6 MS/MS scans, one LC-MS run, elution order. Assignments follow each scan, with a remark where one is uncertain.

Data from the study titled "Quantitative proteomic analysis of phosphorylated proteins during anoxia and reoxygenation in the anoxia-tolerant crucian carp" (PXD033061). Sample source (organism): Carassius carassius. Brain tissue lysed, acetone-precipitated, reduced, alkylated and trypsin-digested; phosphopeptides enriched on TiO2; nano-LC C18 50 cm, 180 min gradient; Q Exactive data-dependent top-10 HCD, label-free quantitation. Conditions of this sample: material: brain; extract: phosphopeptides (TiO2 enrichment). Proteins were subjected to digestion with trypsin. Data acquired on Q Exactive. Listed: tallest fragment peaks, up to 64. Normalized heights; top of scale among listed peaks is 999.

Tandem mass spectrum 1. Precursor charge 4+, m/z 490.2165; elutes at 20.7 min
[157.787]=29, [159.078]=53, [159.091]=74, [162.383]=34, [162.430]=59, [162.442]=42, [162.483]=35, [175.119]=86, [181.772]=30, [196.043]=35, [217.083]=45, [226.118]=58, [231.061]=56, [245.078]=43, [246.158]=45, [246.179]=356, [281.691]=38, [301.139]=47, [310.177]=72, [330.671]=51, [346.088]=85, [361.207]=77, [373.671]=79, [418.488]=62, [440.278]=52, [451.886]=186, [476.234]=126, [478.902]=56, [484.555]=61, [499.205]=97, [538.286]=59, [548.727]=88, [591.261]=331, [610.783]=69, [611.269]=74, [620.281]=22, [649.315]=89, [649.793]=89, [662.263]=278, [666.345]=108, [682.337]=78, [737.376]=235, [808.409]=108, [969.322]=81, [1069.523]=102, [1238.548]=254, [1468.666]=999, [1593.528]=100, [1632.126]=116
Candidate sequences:
1. AAVHDKWEGEDEDDDVK (prob. 90%)
PTMs: none
Matched intensity: 26%
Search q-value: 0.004
Fragment annotation: 246.179 is y2+ | 361.207 is y3+ | 476.234 is y4+ | 591.261 is y5+ | 808.409 is b7+ | 1238.548 is b11+ | 346.088 is internal DDD | 159.091 is imm W

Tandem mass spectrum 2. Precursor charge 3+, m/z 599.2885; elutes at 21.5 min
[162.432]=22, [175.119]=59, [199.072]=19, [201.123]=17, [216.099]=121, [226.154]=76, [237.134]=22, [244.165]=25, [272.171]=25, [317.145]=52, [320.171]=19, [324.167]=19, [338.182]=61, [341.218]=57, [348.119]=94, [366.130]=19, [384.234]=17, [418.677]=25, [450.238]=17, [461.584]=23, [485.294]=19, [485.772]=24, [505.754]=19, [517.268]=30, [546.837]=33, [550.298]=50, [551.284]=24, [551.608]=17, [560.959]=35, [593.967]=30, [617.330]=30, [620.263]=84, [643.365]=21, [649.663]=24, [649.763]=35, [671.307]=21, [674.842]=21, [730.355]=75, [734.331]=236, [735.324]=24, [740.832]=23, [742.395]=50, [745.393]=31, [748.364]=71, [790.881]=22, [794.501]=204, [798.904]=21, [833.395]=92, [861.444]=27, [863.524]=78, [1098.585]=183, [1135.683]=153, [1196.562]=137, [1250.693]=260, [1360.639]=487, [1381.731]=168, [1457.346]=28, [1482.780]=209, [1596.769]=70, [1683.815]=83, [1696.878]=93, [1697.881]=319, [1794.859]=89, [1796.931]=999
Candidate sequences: no peptide assigned

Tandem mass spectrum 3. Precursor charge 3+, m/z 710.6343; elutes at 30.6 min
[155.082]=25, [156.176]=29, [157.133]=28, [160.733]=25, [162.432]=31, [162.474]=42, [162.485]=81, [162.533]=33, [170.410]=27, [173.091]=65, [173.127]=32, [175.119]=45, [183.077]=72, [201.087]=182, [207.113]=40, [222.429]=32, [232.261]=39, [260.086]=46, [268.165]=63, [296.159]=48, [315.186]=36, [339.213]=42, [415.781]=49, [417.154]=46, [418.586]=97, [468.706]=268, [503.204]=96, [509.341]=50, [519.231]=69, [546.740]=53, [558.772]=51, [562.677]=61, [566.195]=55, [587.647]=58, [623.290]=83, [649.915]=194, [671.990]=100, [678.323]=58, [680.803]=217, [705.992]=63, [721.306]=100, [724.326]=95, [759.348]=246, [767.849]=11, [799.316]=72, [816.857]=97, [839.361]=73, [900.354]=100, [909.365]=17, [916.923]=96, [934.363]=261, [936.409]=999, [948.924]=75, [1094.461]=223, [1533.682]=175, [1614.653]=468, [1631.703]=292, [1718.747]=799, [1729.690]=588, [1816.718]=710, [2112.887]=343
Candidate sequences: unassigned

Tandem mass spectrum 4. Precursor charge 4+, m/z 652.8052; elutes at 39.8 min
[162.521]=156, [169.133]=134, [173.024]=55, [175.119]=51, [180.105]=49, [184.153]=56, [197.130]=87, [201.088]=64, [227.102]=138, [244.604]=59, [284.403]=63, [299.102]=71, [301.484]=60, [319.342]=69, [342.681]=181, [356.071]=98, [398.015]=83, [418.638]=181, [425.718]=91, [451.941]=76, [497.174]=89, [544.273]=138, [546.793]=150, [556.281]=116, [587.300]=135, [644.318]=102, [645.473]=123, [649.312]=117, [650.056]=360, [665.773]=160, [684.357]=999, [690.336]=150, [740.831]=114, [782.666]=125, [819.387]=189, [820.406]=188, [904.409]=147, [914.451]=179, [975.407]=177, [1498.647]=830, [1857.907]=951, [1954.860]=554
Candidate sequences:
1. DKYHSESQPEEPAPVETPPDEVK (prob. 90%)
PTMs: none
Matched intensity: 37%
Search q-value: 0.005
Fragment annotation: 587.300 is y5+ | 684.357 is y6+ | 342.681 is y6++ | 914.451 is y8+ | 975.407 is b8+ | 665.773 is b11++ | 1498.647 is b13+ | 227.102 is b2-NH3+ | 740.831 is b13-H2O++

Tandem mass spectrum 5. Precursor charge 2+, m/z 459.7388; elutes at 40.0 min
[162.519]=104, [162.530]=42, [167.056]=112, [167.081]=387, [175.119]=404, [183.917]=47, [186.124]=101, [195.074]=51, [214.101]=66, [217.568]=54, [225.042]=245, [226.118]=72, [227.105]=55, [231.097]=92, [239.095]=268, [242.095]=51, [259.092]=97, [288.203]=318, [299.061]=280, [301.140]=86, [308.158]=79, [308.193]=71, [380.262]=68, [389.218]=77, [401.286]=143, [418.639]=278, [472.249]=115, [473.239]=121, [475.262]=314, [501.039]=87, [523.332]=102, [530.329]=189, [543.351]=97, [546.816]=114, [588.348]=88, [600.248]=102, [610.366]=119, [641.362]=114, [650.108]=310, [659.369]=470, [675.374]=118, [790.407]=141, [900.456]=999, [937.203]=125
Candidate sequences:
1. QMEEILR (prob. 98%)
PTMs: none
Matched intensity: 25%
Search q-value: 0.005
Fragment annotation: 175.119 is y1+ | 288.203 is y2+ | 401.286 is y3+ | 530.329 is y4+ | 659.369 is y5+ | 790.407 is y6+ | 641.362 is y5-H2O+ | 242.095 is b2-H2O+

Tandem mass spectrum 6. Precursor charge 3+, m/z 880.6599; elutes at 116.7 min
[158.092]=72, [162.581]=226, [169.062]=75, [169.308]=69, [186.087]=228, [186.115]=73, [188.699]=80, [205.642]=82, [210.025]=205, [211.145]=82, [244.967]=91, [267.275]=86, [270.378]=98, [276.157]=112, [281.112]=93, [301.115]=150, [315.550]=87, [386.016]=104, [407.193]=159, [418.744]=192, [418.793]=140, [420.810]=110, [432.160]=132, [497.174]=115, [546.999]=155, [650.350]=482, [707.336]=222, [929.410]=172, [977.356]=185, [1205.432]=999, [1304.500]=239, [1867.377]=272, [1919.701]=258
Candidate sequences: no reliable match